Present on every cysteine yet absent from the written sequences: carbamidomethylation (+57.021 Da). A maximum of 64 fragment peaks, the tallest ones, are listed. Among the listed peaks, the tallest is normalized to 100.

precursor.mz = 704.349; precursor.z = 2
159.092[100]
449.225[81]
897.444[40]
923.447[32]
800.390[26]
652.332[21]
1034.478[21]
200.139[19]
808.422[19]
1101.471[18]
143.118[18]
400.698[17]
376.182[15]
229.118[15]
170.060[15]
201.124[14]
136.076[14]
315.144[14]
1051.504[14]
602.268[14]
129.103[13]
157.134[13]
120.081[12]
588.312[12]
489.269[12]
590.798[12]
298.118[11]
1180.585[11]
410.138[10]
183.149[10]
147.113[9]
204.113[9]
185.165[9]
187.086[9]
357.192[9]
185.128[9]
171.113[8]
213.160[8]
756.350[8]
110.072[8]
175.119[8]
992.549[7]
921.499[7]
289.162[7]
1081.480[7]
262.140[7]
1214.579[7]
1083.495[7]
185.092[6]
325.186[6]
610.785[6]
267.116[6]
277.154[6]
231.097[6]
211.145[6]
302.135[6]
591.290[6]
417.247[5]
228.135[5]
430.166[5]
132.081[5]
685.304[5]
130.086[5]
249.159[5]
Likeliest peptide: GLWQDGVYLNDK (confidence 99%)
Mods: none | Elemental formula: C64H94N16O20 | Matched intensity: 37% | Bond coverage: 9 of 11 | Protein match: Beta-galactosidase (PSYICH_LOCUS10103, A0A9P0D495) | Location: 520-531 | Taxon: Psylliodes chrysocephalus
Annotated peaks: 129.10 y_1-H2O+ | 130.09 y_1-NH3+ | 136.08 immonium Y | 143.12 a_2+ | 147.11 y_1+ | 159.09 immonium W | 171.11 b_2+ | 262.14 y_2+ | 357.19 b_3+ | 376.18 y_3+ | 489.27 y_4+ | 610.79 y_10-NH3++ | 652.33 y_5+ | 808.42 y_7+ | 923.45 y_8+ | 1034.48 y_9-NH3+ | 1051.50 y_9+

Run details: Species: Psylliodes chrysocephalus. Experimental condition: material: whole body, adult females (pool of 4). Protein cleavage by trypsin. The mass spectrometer used was Q Exactive, with HCD as the fragmentation method.